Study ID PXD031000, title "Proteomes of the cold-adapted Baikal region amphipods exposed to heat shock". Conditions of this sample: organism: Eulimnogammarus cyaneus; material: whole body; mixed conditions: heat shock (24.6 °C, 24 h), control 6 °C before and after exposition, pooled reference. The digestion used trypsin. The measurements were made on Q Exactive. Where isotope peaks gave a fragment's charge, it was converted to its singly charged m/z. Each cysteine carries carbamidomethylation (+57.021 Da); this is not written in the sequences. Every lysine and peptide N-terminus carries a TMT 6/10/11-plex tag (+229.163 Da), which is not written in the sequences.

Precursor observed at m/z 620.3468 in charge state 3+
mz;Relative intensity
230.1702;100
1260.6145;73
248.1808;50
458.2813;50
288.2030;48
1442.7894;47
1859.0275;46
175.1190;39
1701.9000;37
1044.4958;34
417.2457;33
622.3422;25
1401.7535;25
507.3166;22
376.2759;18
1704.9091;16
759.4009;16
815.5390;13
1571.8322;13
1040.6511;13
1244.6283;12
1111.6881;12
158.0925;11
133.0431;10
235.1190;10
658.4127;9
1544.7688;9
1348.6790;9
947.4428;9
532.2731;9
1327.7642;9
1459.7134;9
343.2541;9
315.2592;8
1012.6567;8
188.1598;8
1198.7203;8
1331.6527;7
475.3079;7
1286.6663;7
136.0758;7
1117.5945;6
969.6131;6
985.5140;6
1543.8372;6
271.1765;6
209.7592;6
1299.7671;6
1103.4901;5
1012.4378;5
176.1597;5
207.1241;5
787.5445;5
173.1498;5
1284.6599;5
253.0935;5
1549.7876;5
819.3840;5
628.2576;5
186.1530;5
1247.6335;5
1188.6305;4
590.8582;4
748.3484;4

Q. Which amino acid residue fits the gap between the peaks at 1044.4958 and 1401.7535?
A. The gap amounts to 357.2577; the matching residue is lysine (K) with a TMT 6/10/11-plex tag at residue mass 357.2579.

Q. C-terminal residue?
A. Arginine, R.

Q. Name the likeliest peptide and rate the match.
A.
1) IDKPGAASEDELR, 99%

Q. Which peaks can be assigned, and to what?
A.
158.0925,y1-NH3
175.1190,y1
230.1702,tag ion
271.1765,y2-NH3
288.2030,y2
315.2592,a1
343.2541,b1
417.2457,y3
458.2813,b2
532.2731,y4
590.8582,b8-H2O 2+
748.3484,y6
787.5445,a3
815.5390,b3
819.3840,y7
947.4428,y9
969.6131,b5
1012.6567,a6
1040.6511,b6
1044.4958,y10
1111.6881,b7
1198.7203,b8
1299.7671,a9
1327.7642,b9
1401.7535,y11
1442.7894,b10
1543.8372,a11
1571.8322,b11
1859.0275,parent